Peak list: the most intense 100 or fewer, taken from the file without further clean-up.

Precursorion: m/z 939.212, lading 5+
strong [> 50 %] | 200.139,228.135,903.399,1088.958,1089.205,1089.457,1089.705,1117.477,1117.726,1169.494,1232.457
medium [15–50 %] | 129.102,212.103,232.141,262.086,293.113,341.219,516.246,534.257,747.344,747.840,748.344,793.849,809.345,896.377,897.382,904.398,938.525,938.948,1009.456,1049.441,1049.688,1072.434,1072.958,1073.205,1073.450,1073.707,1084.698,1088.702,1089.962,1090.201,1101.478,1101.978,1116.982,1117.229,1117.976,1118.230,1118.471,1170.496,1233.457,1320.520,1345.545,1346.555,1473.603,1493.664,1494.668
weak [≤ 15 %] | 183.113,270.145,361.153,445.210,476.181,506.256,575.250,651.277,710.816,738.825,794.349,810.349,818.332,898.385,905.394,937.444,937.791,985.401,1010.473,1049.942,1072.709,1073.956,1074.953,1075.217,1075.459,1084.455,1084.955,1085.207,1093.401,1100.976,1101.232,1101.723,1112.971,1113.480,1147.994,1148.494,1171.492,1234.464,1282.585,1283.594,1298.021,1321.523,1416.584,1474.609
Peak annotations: 232.141 is y2 +GR | 903.399 is y8 | 516.246 is y9^2 +K | 710.816 is y12^2 +C[Carbamidomethyl]QT | 228.135 is b2 +NL | 341.219 is b3 +I | 200.139 is a2 | 904.398 is y8+i | 905.394 is y8+2i
Ranking:
- NLIGTYMC[Carbamidomethyl]IC[Carbamidomethyl]GP[Oxidation]GYQRRPDGEGC[Carbamidomethyl]IDENEC[Carbamidomethyl]QTKPGIC[Carbamidomethyl]EN[Deamidated]GR (50%)
- NLIGTYM[Oxidation]C[Carbamidomethyl]IC[Carbamidomethyl]GPGYQRRPDGEGC[Carbamidomethyl]IDENEC[Carbamidomethyl]QTKPGIC[Carbamidomethyl]EN[Deamidated]GR (5%)
- something unlisted (45%)
The fragments leave the site open.
Measured neutral mass: 4691.024 Da

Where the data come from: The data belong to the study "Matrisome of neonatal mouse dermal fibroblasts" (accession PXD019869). Taxonomy: Mus musculus. The study compares the protein composition of extracellular matrices deposited in vitro by neonatal mouse dermal fibroblasts from wild-type, Spag17 heterozygous and Spag17 knockout mice. Cell-derived matrices were decellularized and analysed by label-free LC-MS/MS proteomics. Sample conditions: material: extracellular matrix deposited by neonatal dermal fibroblasts; genotype: wild type; extract: decellularized matrix, urea solubilized, deglycosylated, Lys-C/trypsin digest. Proteins were cut into peptides with trypsin. Mass spectrometer: LTQ Orbitrap Velos.